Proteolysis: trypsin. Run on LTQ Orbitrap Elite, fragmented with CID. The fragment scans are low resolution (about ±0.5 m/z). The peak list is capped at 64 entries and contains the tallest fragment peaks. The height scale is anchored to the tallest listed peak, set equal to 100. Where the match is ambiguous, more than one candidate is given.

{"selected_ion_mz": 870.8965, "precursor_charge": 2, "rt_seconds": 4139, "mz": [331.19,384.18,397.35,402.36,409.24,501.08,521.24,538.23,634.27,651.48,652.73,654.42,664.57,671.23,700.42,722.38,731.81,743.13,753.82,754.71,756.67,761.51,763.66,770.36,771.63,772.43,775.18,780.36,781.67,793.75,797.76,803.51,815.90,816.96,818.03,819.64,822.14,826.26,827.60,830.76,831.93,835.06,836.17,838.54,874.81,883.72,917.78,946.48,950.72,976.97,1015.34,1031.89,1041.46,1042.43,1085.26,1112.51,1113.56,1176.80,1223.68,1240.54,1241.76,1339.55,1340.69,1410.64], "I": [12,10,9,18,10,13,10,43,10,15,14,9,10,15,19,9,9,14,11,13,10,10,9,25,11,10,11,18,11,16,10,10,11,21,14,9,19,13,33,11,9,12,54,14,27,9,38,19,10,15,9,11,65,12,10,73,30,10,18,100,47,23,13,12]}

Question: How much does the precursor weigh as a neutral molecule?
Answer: Multiplying (m/z − 1.00728) by 2 gives a neutral mass of 1739.778 Da.

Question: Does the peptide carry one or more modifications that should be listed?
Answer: The answer is yes: oxidation on M9.

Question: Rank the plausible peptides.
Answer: SENAVQANM(ox)ELEFSR
Est. probability: 99%
Next best: n/a

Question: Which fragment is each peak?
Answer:
409.24,y3
538.23,y4
651.48,y5
780.36,y6
1041.46,y8
1112.51,y9
1240.54,y10
1339.55,y11
1410.64,y12
827.60,y14++
331.19,b3
501.08,b5
700.42,b7
634.27,y5-NH3
384.18,b4-H2O
521.24,y4-NH3 or y8++
1042.43,y8 isotope
1113.56,y9 isotope
1340.69,y11 isotope

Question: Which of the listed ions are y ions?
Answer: y3, y4, y5, y6, y8, y9, y10, y11, y12 and y14.

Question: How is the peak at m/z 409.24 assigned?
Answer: Identity of m/z 409.24: y3 - the last 3 residues (FSR), charge 1+.

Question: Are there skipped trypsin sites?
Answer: Missed sites: 0.

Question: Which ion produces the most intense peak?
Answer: Ion y10 is the peak at m/z 1240.54: the last 10 residues (QANMELEFSR), charge 1+.